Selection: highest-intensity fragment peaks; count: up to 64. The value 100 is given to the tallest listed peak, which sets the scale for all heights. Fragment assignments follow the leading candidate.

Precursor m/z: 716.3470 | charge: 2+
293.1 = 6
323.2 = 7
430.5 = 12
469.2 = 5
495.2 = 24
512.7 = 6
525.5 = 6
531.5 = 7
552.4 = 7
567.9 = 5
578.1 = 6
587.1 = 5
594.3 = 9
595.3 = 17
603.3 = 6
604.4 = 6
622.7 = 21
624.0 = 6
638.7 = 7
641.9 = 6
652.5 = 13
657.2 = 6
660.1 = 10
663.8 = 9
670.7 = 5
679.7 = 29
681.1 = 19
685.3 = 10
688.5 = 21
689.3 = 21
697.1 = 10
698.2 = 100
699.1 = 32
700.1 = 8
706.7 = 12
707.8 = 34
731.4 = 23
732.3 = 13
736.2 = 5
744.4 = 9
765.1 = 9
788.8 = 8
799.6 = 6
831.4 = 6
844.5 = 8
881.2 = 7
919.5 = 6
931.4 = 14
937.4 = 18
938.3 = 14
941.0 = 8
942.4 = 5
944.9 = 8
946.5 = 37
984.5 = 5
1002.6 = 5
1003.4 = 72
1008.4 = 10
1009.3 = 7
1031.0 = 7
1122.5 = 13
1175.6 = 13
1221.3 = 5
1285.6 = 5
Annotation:
495.2,y4
731.4,y6
937.4,b10
931.4,y8
652.5,y12++
732.3,y6 13C
1122.5,b12
1175.6,y10
1008.4,b11
594.3,y5
844.5,y7
1009.3,b11 13C
624.0,y11++
293.1,y2-NH3
919.5,b10-H2O
469.2,b10++
Call: GAGADESLHVANYK [very high]
Modifications: none; Molecular formula: C61H94N18O22; Mass error: +0.3 ppm; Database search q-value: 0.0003; From protein: Fructose-bisphosphate aldolase (KP509_13G046200, A0A8T2TD91); Taxon: Ceratopteris richardii

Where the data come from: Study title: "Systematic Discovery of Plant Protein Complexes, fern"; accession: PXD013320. The sample was prepared from Ceratopteris richardii. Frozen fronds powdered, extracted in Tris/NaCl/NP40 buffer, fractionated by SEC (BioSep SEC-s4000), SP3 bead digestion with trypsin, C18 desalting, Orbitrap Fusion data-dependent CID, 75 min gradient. Sample details: run type: fraction series; material: frond extract; extract: native extract, size exclusion chromatography. The peptides result from digestion with trypsin. Instrument: Orbitrap Fusion. Fragment m/z values are accurate only to about 0.5.